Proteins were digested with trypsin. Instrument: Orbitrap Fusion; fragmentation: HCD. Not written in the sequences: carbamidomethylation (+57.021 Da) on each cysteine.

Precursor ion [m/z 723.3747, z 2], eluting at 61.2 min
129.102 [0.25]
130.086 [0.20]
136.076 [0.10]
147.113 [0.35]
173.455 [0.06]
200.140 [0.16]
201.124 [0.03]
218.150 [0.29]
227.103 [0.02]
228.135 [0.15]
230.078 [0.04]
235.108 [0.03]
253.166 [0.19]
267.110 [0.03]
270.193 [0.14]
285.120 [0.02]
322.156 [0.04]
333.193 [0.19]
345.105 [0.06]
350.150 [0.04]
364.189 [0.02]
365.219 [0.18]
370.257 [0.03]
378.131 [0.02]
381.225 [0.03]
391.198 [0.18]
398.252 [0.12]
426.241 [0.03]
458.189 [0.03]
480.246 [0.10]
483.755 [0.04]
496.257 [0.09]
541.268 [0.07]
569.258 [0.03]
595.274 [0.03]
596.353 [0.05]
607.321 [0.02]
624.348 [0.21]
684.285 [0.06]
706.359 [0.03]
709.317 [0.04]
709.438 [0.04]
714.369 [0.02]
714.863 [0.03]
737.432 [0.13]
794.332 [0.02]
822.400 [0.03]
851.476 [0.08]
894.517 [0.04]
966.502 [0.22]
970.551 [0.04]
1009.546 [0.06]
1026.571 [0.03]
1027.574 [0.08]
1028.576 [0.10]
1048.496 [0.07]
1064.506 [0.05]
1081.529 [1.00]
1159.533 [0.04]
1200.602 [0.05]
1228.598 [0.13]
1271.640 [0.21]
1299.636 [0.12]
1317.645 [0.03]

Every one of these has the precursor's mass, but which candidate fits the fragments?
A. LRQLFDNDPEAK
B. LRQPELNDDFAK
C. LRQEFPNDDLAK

B.

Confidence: 99%
Ion assignments:
- y1-H2O, 129.102
- y1-NH3, 130.086
- y1, 147.113
- y2-H2O, 200.140
- y2-NH3, 201.124
- y2, 218.150
- int PE, 227.103
- int LN, 228.135
- int ND, 230.078
- b2-NH3, 253.166
- b2, 270.193
- int NDD, 345.105
- y3, 365.219
- a3, 370.257
- int DDF, 378.131
- b3-NH3, 381.225
- b3, 398.252
- b7++, 426.241
- int LNDD, 458.189
- y4, 480.246
- b8++, 483.755
- b9++, 541.268
- int PELND, 569.258
- y5, 595.274
- a5, 596.353
- b5-NH3, 607.321
- b5, 624.348
- int PELNDD, 684.285
- y6, 709.317
- a6, 709.438
- precursor-H2O++, 714.369
- precursor-NH3++, 714.863
- b6, 737.432
- y7, 822.400
- b7, 851.476
- b8, 966.502
- y9, 1048.496
- b9-NH3, 1064.506
- b9, 1081.529
- y10-NH3, 1159.533
- a10, 1200.602
- b10, 1228.598
- a11, 1271.640
- b11, 1299.636